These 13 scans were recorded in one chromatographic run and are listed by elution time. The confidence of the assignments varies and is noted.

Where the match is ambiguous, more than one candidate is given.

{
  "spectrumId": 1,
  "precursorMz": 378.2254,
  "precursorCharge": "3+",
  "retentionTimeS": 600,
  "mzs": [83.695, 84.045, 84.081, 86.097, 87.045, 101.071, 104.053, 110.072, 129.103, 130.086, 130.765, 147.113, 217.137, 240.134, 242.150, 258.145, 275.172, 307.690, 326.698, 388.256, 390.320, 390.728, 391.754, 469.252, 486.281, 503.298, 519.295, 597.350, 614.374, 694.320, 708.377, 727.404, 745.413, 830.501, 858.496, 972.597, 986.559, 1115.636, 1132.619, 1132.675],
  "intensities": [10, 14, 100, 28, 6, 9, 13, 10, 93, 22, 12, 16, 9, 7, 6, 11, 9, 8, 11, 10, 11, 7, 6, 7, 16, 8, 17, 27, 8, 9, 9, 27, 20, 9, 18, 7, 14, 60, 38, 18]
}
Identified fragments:
- 147.113: y1
- 275.172: y2
- 388.256: y3
- 519.295: y4
- 486.281: b4
- 614.374: b5
- 307.690: b5^2
- 745.413: b6
- 858.496: b7
- 986.559: b8
- 129.103: y1-H2O
- 130.086: y1-NH3
- 258.145: y2-NH3
- 469.252: b4-NH3
- 597.350: b5-NH3
- 727.404: b6-H2O
- 830.501: a7
- 84.045: imm(Q-NH3)
- 84.081: imm(K-NH3)
- 86.097: imm(L/I)
- 101.071: imm(Q)
- 104.053: imm(M)
Rank 1: KRNSKMLQK (confident, 99%)
Molecular formula: C47H89N17O13S | Error: -0.2 ppm | Residues the ladder does not order: K1-S4

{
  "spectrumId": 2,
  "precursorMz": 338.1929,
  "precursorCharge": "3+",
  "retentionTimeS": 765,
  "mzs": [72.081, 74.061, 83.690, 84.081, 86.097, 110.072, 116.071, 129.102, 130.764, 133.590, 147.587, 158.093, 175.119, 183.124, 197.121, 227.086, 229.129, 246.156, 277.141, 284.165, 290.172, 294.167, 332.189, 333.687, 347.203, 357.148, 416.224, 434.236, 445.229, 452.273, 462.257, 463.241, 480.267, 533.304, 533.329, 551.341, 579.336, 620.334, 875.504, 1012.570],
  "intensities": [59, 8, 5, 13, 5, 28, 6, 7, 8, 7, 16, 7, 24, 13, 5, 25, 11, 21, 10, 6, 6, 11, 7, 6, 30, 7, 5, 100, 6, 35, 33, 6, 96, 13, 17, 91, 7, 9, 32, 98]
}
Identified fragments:
- 175.119: y1
- 246.156: y2
- 347.203: y3
- 434.236: y4
- 533.304: y5
- 620.334: y6
- 875.504: y8
- 294.167: b2
- 147.587: b2^2
- 197.121: b3^2
- 480.267: b4
- 579.336: b5
- 290.172: b5^2
- 333.687: b6^2
- 158.093: y1-NH3
- 229.129: y2-NH3
- 416.224: y4-H2O
- 277.141: b2-NH3
- 462.257: b4-H2O
- 463.241: b4-NH3
- 452.273: a4
- 551.341: a5
- 332.189: precursor-H2O^3
- 1012.570: precursor
- 72.081: imm(V)
- 74.061: imm(T)
- 110.072: imm(H)
Rank 1: HRVSVSTAR (confident, 99%)
Molecular formula: C41H73N17O13 | Error: -0.5 ppm | Residues the ladder does not order: none

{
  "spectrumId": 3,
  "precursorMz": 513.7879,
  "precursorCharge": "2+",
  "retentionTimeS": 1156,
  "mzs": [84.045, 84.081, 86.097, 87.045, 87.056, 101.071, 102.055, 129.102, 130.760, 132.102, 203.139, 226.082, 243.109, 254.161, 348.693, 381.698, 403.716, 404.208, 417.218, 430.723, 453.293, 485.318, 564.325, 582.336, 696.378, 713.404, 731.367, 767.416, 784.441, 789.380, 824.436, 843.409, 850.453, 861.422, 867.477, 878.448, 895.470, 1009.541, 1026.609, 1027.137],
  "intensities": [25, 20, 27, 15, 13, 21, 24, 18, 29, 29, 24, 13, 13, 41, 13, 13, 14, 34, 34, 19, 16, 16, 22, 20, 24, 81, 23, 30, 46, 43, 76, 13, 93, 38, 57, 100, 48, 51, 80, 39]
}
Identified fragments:
- 132.102: y1
- 203.139: y2
- 254.161: b2
- 453.293: b4
- 582.336: b5
- 696.378: b6
- 348.693: b6^2
- 824.436: b7
- 895.470: b8
- 564.325: b5-H2O
- 403.716: b7-H2O^2
- 404.208: b7-NH3^2
- 878.448: b8-NH3
- 867.477: a8
- 84.045: imm(E-H2O)
- 84.081: imm(K-NH3)
- 86.097: imm(L/I)
- 87.056: imm(N)
- 101.071: imm(Q)
- 102.055: imm(E)
Rank 1: RPKAENQAL (confident, 99%)
Molecular formula: C43H75N15O14 | Error: -0.5 ppm | Residues the ladder does not order: R1-P2, K3-A4

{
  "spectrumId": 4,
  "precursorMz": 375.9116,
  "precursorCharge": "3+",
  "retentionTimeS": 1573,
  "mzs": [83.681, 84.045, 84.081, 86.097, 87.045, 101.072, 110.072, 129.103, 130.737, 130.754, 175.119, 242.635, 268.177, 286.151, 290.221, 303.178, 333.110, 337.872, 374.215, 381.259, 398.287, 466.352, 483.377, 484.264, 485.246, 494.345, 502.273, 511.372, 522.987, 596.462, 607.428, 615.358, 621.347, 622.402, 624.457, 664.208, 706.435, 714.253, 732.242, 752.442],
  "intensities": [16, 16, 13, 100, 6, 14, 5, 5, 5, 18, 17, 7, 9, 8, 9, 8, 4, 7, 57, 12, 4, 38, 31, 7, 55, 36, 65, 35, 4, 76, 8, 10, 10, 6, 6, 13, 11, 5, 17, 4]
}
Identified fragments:
- 175.119: y1
- 303.178: y2
- 374.215: y3
- 502.273: y4
- 615.358: y5
- 398.287: b3
- 511.372: b4
- 624.457: b5
- 286.151: y2-NH3
- 484.264: y4-H2O
- 485.246: y4-NH3
- 268.177: b2-NH3
- 381.259: b3-NH3
- 494.345: b4-NH3
- 607.428: b5-NH3
- 483.377: a4
- 596.462: a5
- 84.045: imm(Q-NH3)
- 84.081: imm(K-NH3)
- 86.097: imm(L/I)
- 101.072: imm(Q)
Rank 1: KRILIQAQR (confident, 99%)
Molecular formula: C49H92N18O12 | Error: -1.1 ppm | Residues the ladder does not order: K1-I3

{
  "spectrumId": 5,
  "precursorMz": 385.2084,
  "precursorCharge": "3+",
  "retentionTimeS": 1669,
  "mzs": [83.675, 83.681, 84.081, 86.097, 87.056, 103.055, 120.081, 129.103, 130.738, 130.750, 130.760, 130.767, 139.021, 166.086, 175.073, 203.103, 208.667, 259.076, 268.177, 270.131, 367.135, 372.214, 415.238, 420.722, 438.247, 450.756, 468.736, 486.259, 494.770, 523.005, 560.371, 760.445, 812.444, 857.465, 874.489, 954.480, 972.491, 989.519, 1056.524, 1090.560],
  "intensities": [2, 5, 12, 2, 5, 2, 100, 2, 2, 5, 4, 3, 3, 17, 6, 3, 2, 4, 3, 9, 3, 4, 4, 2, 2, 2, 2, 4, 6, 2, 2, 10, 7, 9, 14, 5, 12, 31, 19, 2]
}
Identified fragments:
- 166.086: y1
- 560.371: b4
- 760.445: b6
- 874.489: b7
- 494.770: b8^2
- 268.177: b2-NH3
- 372.214: b6-NH3^2
- 857.465: b7-NH3
- 486.259: b8-NH3^2
- 84.081: imm(K-NH3)
- 87.056: imm(N)
- 120.081: imm(F)
Rank 1: KRFKEANNF (confident, 99%)
Molecular formula: C52H80N16O14 | Error: -0.5 ppm | Residues the ladder does not order: K1-K4, E5-A6

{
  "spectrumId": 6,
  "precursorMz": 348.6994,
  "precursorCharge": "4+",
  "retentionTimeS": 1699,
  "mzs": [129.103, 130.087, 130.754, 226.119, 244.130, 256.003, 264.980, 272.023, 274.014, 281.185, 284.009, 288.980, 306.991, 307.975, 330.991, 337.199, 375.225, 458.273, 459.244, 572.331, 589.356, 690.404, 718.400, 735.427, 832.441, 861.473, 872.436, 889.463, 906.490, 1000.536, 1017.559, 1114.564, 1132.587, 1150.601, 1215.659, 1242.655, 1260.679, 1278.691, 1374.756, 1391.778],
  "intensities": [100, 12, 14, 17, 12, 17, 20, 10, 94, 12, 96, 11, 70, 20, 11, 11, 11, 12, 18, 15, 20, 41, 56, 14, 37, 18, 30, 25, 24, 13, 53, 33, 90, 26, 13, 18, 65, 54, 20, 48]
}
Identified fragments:
- 375.225: y3
- 589.356: b4
- 718.400: b5
- 832.441: b6
- 889.463: b7
- 1017.559: b8
- 1132.587: b9
- 1260.679: b10
- 459.244: b3-NH3
- 572.331: b4-NH3
- 872.436: b7-NH3
- 1000.536: b8-NH3
- 690.404: a5
- 861.473: a7
- 1391.778: precursor
Rank 1: RRYLENGKDKL (confident, 99%)
Molecular formula: C60H102N20O18 | Error: +0.3 ppm | Residues the ladder does not order: R1-L4

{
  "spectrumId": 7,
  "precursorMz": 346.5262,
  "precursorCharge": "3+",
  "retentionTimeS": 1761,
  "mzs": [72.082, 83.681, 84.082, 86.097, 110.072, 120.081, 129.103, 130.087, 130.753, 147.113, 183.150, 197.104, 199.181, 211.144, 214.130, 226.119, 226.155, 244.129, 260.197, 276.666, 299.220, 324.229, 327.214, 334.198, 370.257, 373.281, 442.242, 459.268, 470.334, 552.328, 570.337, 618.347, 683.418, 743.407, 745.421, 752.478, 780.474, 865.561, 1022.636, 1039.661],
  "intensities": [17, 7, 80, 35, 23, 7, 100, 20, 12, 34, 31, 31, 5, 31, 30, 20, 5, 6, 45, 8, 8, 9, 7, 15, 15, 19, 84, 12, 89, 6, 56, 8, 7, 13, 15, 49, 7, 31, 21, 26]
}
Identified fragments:
- 552.328: y6
- 276.666: y6^2
- 442.242: b10^2
- 86.097: imm(L/I)
- 110.072: imm(H)
Rank 1: GPHPPGGLLGH-(amid) (tentative, 40%)
Likely interfering peptide: GRIDKPILK (3+), giving y1 147.113, b2 214.130, y2 260.197, b3 327.214, y3 373.281, y4 470.334, b5 570.337, b7 780.474

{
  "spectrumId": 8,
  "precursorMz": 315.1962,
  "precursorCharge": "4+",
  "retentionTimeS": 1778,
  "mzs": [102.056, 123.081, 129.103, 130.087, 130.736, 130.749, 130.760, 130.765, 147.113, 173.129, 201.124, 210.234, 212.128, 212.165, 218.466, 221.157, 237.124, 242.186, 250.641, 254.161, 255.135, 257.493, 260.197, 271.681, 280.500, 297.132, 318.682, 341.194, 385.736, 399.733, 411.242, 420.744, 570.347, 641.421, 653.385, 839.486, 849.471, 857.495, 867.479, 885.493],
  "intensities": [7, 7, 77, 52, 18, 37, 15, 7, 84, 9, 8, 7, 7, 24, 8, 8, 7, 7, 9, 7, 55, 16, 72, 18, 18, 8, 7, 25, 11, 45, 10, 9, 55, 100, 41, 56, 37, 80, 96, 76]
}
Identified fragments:
- 147.113: y1
- 260.197: y2
- 221.157: b3^2
- 570.347: b4
- 399.733: b6^2
- 885.493: b7
- 129.103: y1-H2O
- 130.087: y1-NH3
- 242.186: y2-H2O
- 867.479: b7-H2O
- 857.495: a7
- 102.056: imm(E)
Rank 1: RRKEVESILK (confident, 99%)
Molecular formula: C54H100N18O16 | Error: -0.6 ppm | Residues the ladder does not order: R1-K3, V5-E6

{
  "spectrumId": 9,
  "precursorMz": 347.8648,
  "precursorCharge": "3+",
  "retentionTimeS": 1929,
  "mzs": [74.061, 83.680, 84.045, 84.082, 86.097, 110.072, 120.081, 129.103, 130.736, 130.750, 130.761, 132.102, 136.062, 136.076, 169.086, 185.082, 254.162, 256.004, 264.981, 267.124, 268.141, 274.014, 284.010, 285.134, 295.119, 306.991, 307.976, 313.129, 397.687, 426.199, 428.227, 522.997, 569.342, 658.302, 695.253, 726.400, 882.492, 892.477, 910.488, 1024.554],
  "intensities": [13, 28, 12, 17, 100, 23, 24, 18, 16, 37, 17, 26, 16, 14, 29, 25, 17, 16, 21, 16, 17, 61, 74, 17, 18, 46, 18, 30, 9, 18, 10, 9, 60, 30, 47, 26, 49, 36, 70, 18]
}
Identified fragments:
- 132.102: y1
- 569.342: y5
- 726.400: b6
- 910.488: b8
- 268.141: b2-NH3
- 892.477: b8-H2O
- 882.492: a8
- 74.061: imm(T)
- 84.045: imm(Q-NH3)
- 86.097: imm(L/I)
Rank 1: QRSTPRPSL (fairly confident, 90%)
Molecular formula: C43H76N16O14 | Error: -0.1 ppm | Residues the ladder does not order: Q1-T4, P5-R6, P7-S8

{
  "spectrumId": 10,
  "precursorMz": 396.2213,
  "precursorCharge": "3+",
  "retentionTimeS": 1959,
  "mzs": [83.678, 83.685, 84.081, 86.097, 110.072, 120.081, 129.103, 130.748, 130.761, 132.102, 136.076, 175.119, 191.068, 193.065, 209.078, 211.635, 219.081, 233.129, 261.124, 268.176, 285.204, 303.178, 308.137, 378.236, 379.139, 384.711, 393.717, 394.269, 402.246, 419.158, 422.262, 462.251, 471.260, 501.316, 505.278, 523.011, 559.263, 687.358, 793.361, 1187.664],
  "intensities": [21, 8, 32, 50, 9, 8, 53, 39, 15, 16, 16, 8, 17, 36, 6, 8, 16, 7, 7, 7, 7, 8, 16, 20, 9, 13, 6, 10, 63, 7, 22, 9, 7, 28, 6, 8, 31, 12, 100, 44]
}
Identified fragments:
- 132.102: y1
- 505.278: y4
- 285.204: b2
- 422.262: b3
- 211.635: b3^2
- 471.260: b7^2
- 268.176: b2-NH3
- 462.251: b7-H2O^2
- 394.269: a3
- 84.081: imm(K-NH3)
- 86.097: imm(L/I)
- 110.072: imm(H)
- 136.076: imm(Y)
Rank 1: KRHPYKMNL (confident, 99%)
Molecular formula: C53H87N17O12S | Error: -1.7 ppm | Residues the ladder does not order: K1-R2, P4-Y5, K6-M7
Likely interfering peptide: SRWEKVVQR (3+), giving y1 175.119, y2 303.178, y3 402.246, y4 501.316, b4 559.263, b5 687.358

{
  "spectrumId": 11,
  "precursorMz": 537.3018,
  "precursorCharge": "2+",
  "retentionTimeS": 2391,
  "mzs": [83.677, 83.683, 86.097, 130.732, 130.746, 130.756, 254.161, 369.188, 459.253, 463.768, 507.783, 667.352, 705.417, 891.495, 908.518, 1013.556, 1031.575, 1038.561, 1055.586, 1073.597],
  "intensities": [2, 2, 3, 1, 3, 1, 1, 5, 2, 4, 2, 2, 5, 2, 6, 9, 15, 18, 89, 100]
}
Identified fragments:
- 705.417: y6
- 459.253: y8^2
- 254.161: b2
- 369.188: b3
- 908.518: b8
- 891.495: b8-NH3
- 1073.597: precursor
- 86.097: imm(L/I)
Rank 1: RPDRGRLGF (fairly confident, 90%)
Molecular formula: C46H76N18O12 | Error: +0.0 ppm | Residues the ladder does not order: R4-G8

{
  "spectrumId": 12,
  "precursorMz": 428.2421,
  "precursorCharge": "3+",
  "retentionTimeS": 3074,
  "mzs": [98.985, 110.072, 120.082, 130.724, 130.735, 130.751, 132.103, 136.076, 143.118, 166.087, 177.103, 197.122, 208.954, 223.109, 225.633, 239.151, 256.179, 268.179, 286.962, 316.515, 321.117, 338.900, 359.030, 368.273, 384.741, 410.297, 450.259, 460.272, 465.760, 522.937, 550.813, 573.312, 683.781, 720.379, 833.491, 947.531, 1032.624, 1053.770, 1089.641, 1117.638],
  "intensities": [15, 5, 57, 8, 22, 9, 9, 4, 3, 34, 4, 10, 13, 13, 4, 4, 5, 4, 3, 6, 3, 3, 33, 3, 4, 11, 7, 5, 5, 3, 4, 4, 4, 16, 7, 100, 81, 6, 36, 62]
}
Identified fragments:
- 166.087: y1
- 223.109: y2
- 720.379: y6
- 256.179: b2
- 197.122: b3^2
- 450.259: b4
- 225.633: b4^2
- 833.491: b7
- 947.531: b8
- 1117.638: b10
- 239.151: b2-NH3
- 465.760: b8-NH3^2
- 550.813: b10-NH3^2
- 1089.641: a10
- 110.072: imm(H)
- 120.082: imm(F)
Rank 1: VRHGLNRNLGF (confident, 99%)
Molecular formula: C56H91N21O14 | Error: -0.8 ppm | Residues the ladder does not order: V1-R2, N6-R7

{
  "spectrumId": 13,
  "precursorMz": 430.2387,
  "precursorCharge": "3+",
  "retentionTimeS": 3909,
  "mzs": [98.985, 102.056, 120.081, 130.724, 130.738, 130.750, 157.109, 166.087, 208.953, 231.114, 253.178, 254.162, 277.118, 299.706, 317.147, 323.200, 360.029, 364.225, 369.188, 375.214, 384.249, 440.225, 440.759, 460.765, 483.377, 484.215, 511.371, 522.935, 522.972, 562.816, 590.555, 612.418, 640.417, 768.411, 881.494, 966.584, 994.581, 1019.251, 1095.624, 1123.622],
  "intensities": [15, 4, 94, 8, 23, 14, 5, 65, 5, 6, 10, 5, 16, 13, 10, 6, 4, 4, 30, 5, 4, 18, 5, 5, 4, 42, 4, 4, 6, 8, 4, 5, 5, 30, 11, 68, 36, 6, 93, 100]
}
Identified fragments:
- 166.087: y1
- 460.765: y7^2
- 254.162: b2
- 369.188: b3
- 484.215: b4
- 768.411: b6
- 881.494: b7
- 994.581: b8
- 1123.622: b9
- 277.118: y2-H2O
- 966.584: a8
- 1095.624: a9
- 511.371: int. KRIL
- 102.056: imm(E)
- 120.081: imm(F)
Rank 1: RPDDKRILEF (confident, 99%)
Molecular formula: C57H93N17O17 | Error: +0.6 ppm | Residues the ladder does not order: R1-P2, K5-R6

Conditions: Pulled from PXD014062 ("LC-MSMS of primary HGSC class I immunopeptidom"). Sampled organism(s): Homo sapiens. Survey of the MHC class I immunopeptidome of primary high-grade serous ovarian cancer tumors to find tumor-specific antigens, including those from non-exonic and aberrantly expressed sequences. Each tumor was analysed separately, with some tumors injected twice; there are no treatment or control groups. Keep in mind that nobody digested this sample with a protease before measuring it. Note that the instrument was Q Exactive HF.